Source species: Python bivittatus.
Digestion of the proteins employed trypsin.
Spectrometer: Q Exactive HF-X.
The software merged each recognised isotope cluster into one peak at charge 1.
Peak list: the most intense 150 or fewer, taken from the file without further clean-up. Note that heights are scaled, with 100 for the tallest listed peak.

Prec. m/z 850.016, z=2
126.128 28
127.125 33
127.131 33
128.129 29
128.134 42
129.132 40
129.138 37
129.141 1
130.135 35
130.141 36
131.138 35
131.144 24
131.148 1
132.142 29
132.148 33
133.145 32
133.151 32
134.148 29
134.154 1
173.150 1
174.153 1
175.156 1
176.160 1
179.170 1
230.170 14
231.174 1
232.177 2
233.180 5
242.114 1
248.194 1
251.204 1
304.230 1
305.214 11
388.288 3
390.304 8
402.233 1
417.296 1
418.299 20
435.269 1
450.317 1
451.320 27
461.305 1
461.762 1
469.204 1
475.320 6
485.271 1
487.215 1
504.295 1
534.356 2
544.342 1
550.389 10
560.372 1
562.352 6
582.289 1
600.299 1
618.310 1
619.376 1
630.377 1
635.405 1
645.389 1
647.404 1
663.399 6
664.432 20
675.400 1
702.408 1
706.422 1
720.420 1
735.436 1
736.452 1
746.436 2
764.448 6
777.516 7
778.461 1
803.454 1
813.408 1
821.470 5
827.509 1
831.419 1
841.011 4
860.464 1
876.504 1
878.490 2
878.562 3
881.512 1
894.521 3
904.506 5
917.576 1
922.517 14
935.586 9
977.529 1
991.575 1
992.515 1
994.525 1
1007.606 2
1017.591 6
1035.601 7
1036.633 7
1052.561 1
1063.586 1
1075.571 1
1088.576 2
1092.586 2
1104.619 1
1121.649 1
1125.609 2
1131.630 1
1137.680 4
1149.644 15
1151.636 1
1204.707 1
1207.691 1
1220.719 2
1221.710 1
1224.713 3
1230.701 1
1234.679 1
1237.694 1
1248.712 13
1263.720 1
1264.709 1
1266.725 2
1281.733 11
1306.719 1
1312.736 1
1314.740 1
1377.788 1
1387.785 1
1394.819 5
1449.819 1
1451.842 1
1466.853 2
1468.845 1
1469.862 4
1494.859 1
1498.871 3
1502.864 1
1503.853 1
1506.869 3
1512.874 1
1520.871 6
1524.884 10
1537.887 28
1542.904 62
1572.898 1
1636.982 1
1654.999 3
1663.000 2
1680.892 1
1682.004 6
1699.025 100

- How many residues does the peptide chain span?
  Peptide length = 11 residues.

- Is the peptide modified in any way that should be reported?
  Yes, it has a TMTpro tag on the N-terminus and a TMTpro tag on K11.

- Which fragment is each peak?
  126.128 reporter ion, 127.125 reporter ion, 127.131 reporter ion, 128.129 reporter ion, 128.134 reporter ion, 129.132 reporter ion, 129.138 reporter ion, 129.141 reporter ion, 130.135 reporter ion, 130.141 reporter ion, 131.138 reporter ion, 131.144 reporter ion, 131.148 reporter ion, 132.142 reporter ion, 132.148 reporter ion, 133.145 reporter ion, 133.151 reporter ion, 134.148 reporter ion, 134.154 reporter ion, 305.214 tag ion, 390.304 a1, 418.299 b1, 451.320 y1, 475.320 b2, 534.356 a3, 544.342 b3-H2O, 550.389 y2, 562.352 b3, 635.405 a4, 645.389 b4-H2O, 647.404 y3-NH3, 663.399 b4, 664.432 y3, 736.452 a5, 746.436 b5-H2O, 764.448 b5, 777.516 y4, 803.454 b6-H2O, 821.470 b6, 841.011 parent-H2O++, 878.562 y5, 894.521 a7, 904.506 b7-H2O, 917.576 y6-H2O, 922.517 b7, 935.586 y6, 1007.606 a8, 1017.591 b8-H2O, 1035.601 b8, 1036.633 y7, 1121.649 a9, 1131.630 b9-H2O, 1137.680 y8, 1149.644 b9, 1207.691 y9-NH3, 1220.719 a10, 1224.713 y9, 1230.701 b10-H2O, 1248.712 b10, 1263.720 y10-H2O, 1264.709 y10-NH3, 1281.733 y10, 1699.025 parent

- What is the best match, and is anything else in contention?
  * [+304.2071]-LGSTTGTINVK[+304.2071] - 99%

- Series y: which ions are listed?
  y1, y2, y3, y4, y5, y6, y7, y8, y9 and y10.

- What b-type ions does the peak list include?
  b1, b2, b3, b4, b5, b6, b7, b8, b9 and b10.